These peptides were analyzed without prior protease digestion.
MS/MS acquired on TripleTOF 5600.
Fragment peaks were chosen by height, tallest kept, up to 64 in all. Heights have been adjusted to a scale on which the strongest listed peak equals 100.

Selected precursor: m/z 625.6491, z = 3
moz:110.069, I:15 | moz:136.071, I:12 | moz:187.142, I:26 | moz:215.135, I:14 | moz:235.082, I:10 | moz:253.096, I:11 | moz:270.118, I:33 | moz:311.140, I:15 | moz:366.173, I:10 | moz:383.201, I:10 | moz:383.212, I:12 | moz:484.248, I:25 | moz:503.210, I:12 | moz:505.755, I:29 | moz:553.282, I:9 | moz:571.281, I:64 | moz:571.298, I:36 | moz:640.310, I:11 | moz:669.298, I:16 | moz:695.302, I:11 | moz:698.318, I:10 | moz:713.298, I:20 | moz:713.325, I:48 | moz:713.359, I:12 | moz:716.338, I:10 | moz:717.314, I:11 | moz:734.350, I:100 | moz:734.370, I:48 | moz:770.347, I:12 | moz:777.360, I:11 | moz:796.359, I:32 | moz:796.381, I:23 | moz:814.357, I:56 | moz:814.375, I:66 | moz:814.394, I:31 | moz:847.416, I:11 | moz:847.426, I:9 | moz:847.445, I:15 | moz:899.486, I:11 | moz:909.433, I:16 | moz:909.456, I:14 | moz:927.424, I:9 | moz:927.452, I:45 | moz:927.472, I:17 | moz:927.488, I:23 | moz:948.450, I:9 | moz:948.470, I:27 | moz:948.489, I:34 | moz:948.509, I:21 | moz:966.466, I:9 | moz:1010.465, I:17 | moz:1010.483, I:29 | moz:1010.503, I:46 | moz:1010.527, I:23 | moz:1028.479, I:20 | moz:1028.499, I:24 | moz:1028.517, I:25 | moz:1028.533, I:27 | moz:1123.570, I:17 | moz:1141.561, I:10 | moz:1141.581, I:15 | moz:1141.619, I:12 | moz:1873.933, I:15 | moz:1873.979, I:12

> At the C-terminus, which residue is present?
H (histidine).

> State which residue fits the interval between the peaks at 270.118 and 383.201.
The match is leucine or isoleucine (L/I): gap 113.083, residue mass 113.084.

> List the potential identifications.
TPRENDTITIYSTINH
Estimated confidence: 99%

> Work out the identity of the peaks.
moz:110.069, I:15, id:immonium H | moz:136.071, I:12, id:n/a | moz:187.142, I:26, id:internal TI-CO | moz:215.135, I:14, id:internal TI | moz:235.082, I:10, id:n/a | moz:253.096, I:11, id:y2-NH3 | moz:270.118, I:33, id:y2 | moz:311.140, I:15, id:n/a | moz:366.173, I:10, id:y3-NH3 | moz:383.201, I:10, id:y3 | moz:383.212, I:12, id:n/a | moz:484.248, I:25, id:b4 | moz:503.210, I:12, id:n/a | moz:505.755, I:29, id:b9-H2O^2+ | moz:553.282, I:9, id:y5-H2O | moz:571.281, I:64, id:y5 | moz:571.298, I:36, id:b10^2+ | moz:640.310, I:11, id:n/a | moz:669.298, I:16, id:n/a | moz:695.302, I:11, id:b6-H2O | moz:698.318, I:10, id:n/a | moz:713.298, I:20, id:n/a | moz:713.325, I:48, id:b6 | moz:713.359, I:12, id:n/a | moz:716.338, I:10, id:y6-H2O | moz:717.314, I:11, id:y6-NH3 | moz:734.350, I:100, id:y6 | moz:734.370, I:48, id:n/a | moz:770.347, I:12, id:n/a | moz:777.360, I:11, id:n/a | moz:796.359, I:32, id:b7-H2O | moz:796.381, I:23, id:n/a | moz:814.357, I:56, id:n/a | moz:814.375, I:66, id:b7 | moz:814.394, I:31, id:n/a | moz:847.416, I:11, id:n/a | moz:847.426, I:9, id:y7 | moz:847.445, I:15, id:n/a | moz:899.486, I:11, id:n/a | moz:909.433, I:16, id:b8-H2O | moz:909.456, I:14, id:n/a | moz:927.424, I:9, id:n/a | moz:927.452, I:45, id:b8 | moz:927.472, I:17, id:n/a | moz:927.488, I:23, id:n/a | moz:948.450, I:9, id:n/a | moz:948.470, I:27, id:y8 | moz:948.489, I:34, id:n/a | moz:948.509, I:21, id:n/a | moz:966.466, I:9, id:n/a | moz:1010.465, I:17, id:n/a | moz:1010.483, I:29, id:b9-H2O | moz:1010.503, I:46, id:n/a | moz:1010.527, I:23, id:n/a | moz:1028.479, I:20, id:n/a | moz:1028.499, I:24, id:b9 | moz:1028.517, I:25, id:n/a | moz:1028.533, I:27, id:n/a | moz:1123.570, I:17, id:b10-H2O | moz:1141.561, I:10, id:n/a | moz:1141.581, I:15, id:b10 | moz:1141.619, I:12, id:n/a | moz:1873.933, I:15, id:n/a | moz:1873.979, I:12, id:n/a